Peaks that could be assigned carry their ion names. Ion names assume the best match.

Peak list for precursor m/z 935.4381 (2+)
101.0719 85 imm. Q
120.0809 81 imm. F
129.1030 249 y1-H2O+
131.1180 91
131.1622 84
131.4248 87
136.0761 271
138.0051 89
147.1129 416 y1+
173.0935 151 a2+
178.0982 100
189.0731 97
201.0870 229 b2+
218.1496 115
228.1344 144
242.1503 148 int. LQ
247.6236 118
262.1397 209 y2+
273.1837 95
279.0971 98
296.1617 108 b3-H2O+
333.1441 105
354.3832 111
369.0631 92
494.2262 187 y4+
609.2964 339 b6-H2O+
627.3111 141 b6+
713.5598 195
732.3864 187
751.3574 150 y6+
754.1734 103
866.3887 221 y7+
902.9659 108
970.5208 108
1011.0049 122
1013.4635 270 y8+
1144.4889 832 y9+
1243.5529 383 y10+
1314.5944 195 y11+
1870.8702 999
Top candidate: EALQNAVMFDKETMDK (99%)
Mods: none | Molecular formula: C79H128N20O28S2 | Calculated monoisotopic mass: 1868.8648 Da | Precursor error: -1.7 ppm | Intensity explained: 56% | Bonds covered: 10 of 15 | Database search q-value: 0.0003 | Protein match: 40S ribosomal protein S25 (Tb03.1J15.510, Q57XX0) | Location: 40-55 | Taxon: Trypanosoma brucei | Observed mass: 1868.862 Da | Stretches of unproven order: E1-A2, L3-N5, K11-E12, T13-M14

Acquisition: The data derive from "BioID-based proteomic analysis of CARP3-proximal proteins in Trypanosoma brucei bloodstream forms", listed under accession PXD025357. The material is from Trypanosoma brucei. Experimental condition: material: cells; time: bloodstream form. enzyme=trypsin. MS used: Q Exactive. Peaks come from MaxQuant's processed lists, in which most multiply charged fragments are given as 1+.